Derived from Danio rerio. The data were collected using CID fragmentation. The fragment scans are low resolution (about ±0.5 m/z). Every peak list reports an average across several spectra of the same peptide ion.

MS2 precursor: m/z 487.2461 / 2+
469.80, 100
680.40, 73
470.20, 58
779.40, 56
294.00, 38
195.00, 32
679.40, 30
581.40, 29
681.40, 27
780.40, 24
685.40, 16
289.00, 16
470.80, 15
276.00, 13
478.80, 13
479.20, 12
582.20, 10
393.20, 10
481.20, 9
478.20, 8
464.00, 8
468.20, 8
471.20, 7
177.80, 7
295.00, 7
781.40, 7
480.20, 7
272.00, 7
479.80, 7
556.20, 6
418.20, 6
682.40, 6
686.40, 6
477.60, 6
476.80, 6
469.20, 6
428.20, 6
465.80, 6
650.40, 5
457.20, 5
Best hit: GHVVYENR (99%)
Modified residues: none | Molecular formula: C42H64N14O13 | Theoretical neutral mass: 972.4777 Da | Intensity explained: 52% | Bond coverage: 5 of 7 | Stretches of unproven order: G1-H2, N7-R8
Peaks accounted for:
* 289.00 = y2 +NR
* 418.20 = y3 +E
* 581.40 = y4 +Y
* 680.40 = y5 +V
* 779.40 = y6 +V
* 195.00 = b2 +GH
* 294.00 = b3 +V
* 393.20 = b4 +V
* 556.20 = b5 +Y
* 685.40 = b6 +E
* 276.00 = b3-H2O
* 478.20 = p-H2O++
* 479.20 = p-NH3++
* 681.40 = y5 13C
* 686.40 = b6 13C
* 780.40 = y6 13C